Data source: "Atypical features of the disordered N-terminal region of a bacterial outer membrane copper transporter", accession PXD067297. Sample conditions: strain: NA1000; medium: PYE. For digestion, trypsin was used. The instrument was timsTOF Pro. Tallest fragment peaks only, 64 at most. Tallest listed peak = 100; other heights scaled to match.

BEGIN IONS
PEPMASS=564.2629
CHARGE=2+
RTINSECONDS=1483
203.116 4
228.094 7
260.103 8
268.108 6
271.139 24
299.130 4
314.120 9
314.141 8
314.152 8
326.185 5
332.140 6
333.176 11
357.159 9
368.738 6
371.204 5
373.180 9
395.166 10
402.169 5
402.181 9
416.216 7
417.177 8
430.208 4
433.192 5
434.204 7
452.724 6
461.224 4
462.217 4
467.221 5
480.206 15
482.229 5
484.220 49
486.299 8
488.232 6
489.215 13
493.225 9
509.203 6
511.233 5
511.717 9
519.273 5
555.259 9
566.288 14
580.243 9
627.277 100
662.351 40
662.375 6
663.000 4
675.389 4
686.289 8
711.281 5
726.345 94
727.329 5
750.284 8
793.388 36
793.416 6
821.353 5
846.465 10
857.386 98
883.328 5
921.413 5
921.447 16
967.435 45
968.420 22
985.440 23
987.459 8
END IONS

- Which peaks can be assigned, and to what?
    627.277 y(5)
  857.386 y(7)
  726.345 y(6)
  484.220 b(5)-NH3
  967.435 y(8)-H2O
  662.351 y(6)-CH4SO
  793.388 y(7)-CH4SO
  271.139 b(3)
  985.440 y(8)
  968.420 y(8)-NH3
  921.447 y(8)-CH4SO
  480.206 y(4)
  333.176 y(3)
  555.259 precursor-H2O^2+
  493.225 y(8)^2+
  402.181 b(4)
  314.141 y(5)^2+
  260.103 internal QM
  509.203 internal VFM(+15.99)D
  430.208 internal AQMV
  461.224 y(8)-CH4SO^2+

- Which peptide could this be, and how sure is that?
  {"AAQMVFM(+15.99)DAK": "near certain, 99%"}